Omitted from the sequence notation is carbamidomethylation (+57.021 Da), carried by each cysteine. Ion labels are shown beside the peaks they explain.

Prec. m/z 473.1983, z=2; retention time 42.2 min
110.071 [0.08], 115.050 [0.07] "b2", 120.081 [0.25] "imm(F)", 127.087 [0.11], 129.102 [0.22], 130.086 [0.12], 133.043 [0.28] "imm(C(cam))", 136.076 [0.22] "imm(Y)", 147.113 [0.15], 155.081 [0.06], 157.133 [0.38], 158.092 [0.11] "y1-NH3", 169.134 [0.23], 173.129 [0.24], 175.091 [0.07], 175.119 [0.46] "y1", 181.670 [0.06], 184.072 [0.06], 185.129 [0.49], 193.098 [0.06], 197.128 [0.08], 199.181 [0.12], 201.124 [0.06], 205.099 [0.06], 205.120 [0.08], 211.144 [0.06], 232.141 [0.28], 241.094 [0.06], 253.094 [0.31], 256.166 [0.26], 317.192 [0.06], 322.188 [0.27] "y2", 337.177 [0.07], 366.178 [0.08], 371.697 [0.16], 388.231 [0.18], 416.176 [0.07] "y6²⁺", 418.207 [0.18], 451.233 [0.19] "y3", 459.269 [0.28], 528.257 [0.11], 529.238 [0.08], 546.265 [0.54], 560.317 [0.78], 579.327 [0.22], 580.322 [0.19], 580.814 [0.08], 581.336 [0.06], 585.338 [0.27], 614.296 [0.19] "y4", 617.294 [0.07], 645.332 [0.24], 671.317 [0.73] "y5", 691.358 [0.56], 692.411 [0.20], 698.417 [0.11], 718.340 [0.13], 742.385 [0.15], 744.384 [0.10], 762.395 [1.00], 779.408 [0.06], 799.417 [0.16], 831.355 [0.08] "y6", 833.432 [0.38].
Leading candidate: GGCGYEFR
Conf.: 99%
PTMs: only the fixed ones
Monoisotopic mass: 944.3811 Da
Mass error: +1.1 ppm
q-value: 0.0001
Protein match: Conserved protein (Rv3207c, O05859)
Taxon: Mycobacterium tuberculosis
Measured neutral mass: 944.382 Da
Order not shown by the fragments: none
Probably co-isolated: LAAMTAAAAR (2+, m/z 473.76): 185.13 b2; 256.17 b3; 317.19 y3; 388.23 y4; 459.27 y5; 560.32 y6; 691.36 y7; 762.40 y8; 833.43 y9

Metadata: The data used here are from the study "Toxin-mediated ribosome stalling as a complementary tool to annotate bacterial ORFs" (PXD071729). This one is from Mycobacterium tuberculosis H37Rv. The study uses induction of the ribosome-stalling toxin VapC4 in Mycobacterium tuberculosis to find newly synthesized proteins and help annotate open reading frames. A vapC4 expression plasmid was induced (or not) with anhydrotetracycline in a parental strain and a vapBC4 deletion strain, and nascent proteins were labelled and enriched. Digestion enzyme: trypsin. The peptides were measured on Orbitrap Eclipse.